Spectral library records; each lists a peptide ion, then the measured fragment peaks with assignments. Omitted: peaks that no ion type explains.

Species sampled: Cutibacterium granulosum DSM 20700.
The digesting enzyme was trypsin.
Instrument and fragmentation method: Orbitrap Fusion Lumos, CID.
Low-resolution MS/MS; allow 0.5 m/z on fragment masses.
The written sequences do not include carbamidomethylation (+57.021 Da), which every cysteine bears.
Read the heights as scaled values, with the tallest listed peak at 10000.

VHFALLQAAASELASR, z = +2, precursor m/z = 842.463
<peaks>
[384.19,5688] [b3]
[568.36,5010] [b5]
[662.38,5674] [y6]
[681.43,6187] [b6]
[733.44,8047] [y7]
[734.48,2219] [y7 13C]
[804.50,7002] [y8]
[809.61,10000] [b7]
[810.54,1954] [b7 13C]
[833.90,3923] [prec-H2O(2+)]
[875.46,8970] [y9]
[880.58,6445] [b8]
[881.67,1803] [b8 13C]
[951.62,5503] [b9]
[952.55,2573] [b9 13C]
[1003.64,7051] [y10]
[1004.52,3030] [y10 13C]
[1022.66,2668] [b10]
[1109.58,2355] [b11]
[1116.69,6606] [y11]
[1117.67,2139] [y11 13C]
[1229.73,3013] [y12]
[1300.78,3367] [y13]
</peaks>
Chance of being right: 99%

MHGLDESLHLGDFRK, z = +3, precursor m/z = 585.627
<peaks>
[269.07,8071] [b2]
[442.23,1805] [b8(2+)]
[450.29,6313] [y3]
[510.80,2734] [b9(2+)]
[554.23,1757] [b5]
[567.26,2415] [b10(2+)]
[622.39,3152] [y5]
[659.07,6841] [y11(2+)]
[735.34,2744] [y6]
[743.75,10000] [y13(2+)]
</peaks>
Chance of being right: 99%

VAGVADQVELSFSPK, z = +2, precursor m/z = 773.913
<peaks>
[299.28,2822] [a4]
[327.22,2077] [b4]
[331.20,3442] [y3]
[478.32,1960] [y4]
[565.45,5141] [y5]
[641.39,1978] [b7]
[678.37,3428] [y6]
[740.53,2664] [b8]
[765.13,8037] [prec-H2O(2+)]
[807.60,4409] [y7]
[869.47,2146] [b9]
[889.58,1974] [y8-NH3]
[906.55,4064] [y8]
[1034.71,3283] [y9]
[1149.69,5291] [y10]
[1150.58,2456] [y10 13C]
[1220.66,10000] [y11]
[1221.62,4245] [y11 13C]
</peaks>
Chance of being right: 99%